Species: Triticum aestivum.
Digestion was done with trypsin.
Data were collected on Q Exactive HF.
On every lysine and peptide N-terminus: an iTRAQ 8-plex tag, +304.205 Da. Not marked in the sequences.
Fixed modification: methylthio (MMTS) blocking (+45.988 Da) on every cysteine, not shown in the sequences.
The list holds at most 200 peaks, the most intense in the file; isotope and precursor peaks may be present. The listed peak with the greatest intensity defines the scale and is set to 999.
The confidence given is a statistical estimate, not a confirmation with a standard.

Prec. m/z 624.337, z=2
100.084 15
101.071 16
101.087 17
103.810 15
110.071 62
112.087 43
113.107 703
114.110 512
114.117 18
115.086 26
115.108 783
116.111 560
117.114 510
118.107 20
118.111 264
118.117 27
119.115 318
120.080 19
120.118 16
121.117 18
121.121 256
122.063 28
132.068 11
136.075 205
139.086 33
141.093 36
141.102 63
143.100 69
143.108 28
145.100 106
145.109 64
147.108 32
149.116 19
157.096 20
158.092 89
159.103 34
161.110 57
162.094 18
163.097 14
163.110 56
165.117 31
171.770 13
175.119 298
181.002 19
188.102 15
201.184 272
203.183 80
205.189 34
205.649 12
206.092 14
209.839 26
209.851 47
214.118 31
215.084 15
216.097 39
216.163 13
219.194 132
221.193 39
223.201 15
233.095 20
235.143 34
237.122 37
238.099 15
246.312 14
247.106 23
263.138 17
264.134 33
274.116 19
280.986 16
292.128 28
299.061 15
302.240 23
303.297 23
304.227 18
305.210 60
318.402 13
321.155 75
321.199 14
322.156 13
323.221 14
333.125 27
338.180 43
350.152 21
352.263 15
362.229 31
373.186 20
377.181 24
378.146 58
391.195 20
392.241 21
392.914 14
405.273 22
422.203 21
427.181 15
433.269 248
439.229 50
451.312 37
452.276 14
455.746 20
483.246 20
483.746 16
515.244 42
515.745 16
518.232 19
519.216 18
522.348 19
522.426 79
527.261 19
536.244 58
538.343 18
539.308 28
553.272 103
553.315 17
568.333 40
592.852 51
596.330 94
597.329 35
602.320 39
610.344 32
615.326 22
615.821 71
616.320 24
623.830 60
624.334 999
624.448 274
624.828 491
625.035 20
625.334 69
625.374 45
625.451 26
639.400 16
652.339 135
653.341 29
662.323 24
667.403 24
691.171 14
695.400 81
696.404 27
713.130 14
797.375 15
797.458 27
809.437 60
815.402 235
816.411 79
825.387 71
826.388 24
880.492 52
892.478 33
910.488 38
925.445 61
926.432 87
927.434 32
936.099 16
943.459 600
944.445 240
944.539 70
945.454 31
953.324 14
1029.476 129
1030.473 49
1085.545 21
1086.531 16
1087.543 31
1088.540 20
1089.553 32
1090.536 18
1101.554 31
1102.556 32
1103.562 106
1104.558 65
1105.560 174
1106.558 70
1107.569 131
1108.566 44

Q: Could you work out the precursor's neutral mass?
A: 1246.659 Da, which is the difference m/z − 1.00728 multiplied by 2.

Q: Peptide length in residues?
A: 7 amino acid residues.

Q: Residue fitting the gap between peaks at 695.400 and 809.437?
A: Measured gap 114.037 versus residue mass 114.043: a match to asparagine (N).

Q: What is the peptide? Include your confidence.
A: QYVNTYR, probability 99%

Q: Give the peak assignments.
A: parent^2 at 624.334, reporter at 115.108, reporter at 113.107, reporter at 116.111, reporter at 114.110, reporter at 117.114, reporter at 119.115, y1 at 175.119, reporter at 118.111, reporter at 121.121, b1 at 433.269, y6 at 815.402, imm. Y at 136.075, y5 at 652.339, y4 at 553.272, b2 at 596.330, y1-NH3 at 158.092, b3 at 695.400, y6 M+1 at 816.411, y2-NH3 at 321.155, parent-NH3^2 at 615.821, cleaved tag at 305.210, b4 at 809.437, y4-NH3 at 536.244, y3 at 439.229, imm. R-NH3 at 112.087, y2 at 338.180, a2 at 568.333, b5 at 910.488, b2 M+1 at 597.329, b5-H2O at 892.478, y5 M+1 at 653.341, b3 M+1 at 696.404, reporter at 118.117, parent-NH3^2 M+1 at 616.320, internal YVN at 377.181, a3 at 667.403, a1 at 405.273, parent-H2O^2 at 615.326, y3-NH3 at 422.203, reporter at 118.107, reporter at 121.117, reporter at 114.117, reporter at 120.118, imm. Q at 101.071, y2-NH3 M+1 at 322.156

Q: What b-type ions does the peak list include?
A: b1, b2, b3, b4 and b5.

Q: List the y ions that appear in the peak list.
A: y1, y2, y3, y4, y5 and y6.

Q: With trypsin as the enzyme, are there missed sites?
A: None were missed.